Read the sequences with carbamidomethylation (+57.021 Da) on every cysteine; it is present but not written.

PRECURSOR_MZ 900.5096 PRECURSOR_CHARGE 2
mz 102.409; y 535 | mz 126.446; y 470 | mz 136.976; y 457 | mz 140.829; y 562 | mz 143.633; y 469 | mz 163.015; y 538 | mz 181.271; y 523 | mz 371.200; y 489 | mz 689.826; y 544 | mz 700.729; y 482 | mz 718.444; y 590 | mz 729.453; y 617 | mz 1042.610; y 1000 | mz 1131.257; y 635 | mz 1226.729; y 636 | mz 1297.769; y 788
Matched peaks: y9 1042.610, y12 1297.769, y11 1226.729, y6 729.453
Top candidate: VSTSQAAIAELLENIIK
Certainty: 0.90
Other possibilities: none close
Modified residues: none; Error: +0.3 ppm; Bond coverage: 4 of 16; Protein match: DEP domain-containing protein 1A (DEPDC1, Q5TB30); Location: 735-751; Taxon: Homo sapiens; Stretches of unproven order: V1-Q5, A7-I8, A9-L11, L12-K17

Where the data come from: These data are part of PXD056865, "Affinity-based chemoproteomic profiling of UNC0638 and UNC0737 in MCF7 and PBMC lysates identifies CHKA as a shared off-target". The sample material stems from Homo sapiens. Sample details: strain: MCF7; material: whole cell lysate; extract: affinity pull-down on immobilised UNC0965 (biotinylated UNC0638). Enzyme used for proteolysis: trypsin. Data were collected on Q Exactive. Peaks come from MaxQuant's processed lists, in which most multiply charged fragments are given as 1+.